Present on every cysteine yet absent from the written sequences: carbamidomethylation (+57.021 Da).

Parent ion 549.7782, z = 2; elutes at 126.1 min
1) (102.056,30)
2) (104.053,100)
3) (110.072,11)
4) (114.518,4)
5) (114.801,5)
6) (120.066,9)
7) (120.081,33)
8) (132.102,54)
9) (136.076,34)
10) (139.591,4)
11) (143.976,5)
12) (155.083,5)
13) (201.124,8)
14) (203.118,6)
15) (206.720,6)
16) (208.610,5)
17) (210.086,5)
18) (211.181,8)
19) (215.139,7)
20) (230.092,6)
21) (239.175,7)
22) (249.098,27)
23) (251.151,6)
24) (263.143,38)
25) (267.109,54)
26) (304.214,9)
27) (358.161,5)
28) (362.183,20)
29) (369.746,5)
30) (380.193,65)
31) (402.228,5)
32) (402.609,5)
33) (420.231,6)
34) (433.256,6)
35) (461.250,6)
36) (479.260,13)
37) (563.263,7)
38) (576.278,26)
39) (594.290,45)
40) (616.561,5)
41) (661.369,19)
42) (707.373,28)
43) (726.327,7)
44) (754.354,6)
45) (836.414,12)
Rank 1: EHIVDLEML
How sure: 99%
Modified residues: none | Chemical formula: C48H79N11O16S | Theoretical neutral mass: 1097.5427 Da | Mass error: -0.8 ppm | Backbone bonds with an ion: 7 of 8 | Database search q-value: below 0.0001 | Organism: Homo sapiens | Precursor neutral mass: 1097.542 Da | Termini: one end was not made by the enzyme
Peak identities: 132.102 (y1); 263.143 (y2); 267.109 (b2); 380.193 (b3); 479.260 (b4); 594.290 (b5); 707.373 (b6); 836.414 (b7); 249.098 (b2-H2O); 362.183 (b3-H2O); 461.250 (b4-H2O); 576.278 (b5-H2O); 102.056 (a1); 251.151 (HI internal); 358.161 (DLE internal); 104.053 (imm. M); 110.072 (imm. H)

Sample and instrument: In terms of species, the sample is from Homo sapiens. Sample details: material: brain microvessels; extract: tryptic peptides (FASP). The peptides result from digestion with trypsin. Acquisition: HCD on Q Exactive HF.